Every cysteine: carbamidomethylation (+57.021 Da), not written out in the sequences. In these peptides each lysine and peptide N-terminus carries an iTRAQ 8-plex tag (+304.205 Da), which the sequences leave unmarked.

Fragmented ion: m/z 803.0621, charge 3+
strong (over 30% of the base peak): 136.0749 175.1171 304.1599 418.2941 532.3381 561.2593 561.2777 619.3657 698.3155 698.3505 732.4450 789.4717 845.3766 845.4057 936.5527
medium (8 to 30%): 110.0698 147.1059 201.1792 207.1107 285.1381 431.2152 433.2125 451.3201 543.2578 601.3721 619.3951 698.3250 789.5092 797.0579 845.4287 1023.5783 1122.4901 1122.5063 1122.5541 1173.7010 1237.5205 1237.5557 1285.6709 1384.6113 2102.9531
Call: LNSLGFSFDNYFHQEER (prob. 0.99)
Modified residues: only the fixed ones; Theoretical neutral mass: 2406.1547 Da; Precursor mass error: +4.0 ppm; Matched intensity: 60%; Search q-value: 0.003; Cleavage: one end was not made by the enzyme
Marked peaks:
imm(H) 110.0698
imm(Y) 136.0749
y1 175.1171
y2 304.1599
b1 418.2941
y3 433.2125
b2 532.3381
y4-H2O 543.2578
y4 561.2593
b3-H2O 601.3721
b3 619.3657
y5 698.3250
b4 732.4450
b5 789.4717
prec-H2O(3+) 797.0579
y6 845.3766
b6 936.5527
b7 1023.5783
y8 1122.4901
y9 1237.5205
b9 1285.6709
y10 1384.6113

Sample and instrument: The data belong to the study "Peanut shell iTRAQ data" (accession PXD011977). The sample analysed here came from Arachis hypogaea. Sample details: run type: fraction series; material: shell; extract: high-pH reversed-phase peptide fraction; itraq channels: mixed treatment conditions. Proteolysis was carried out with trypsin. Spectrometer: TripleTOF 5600.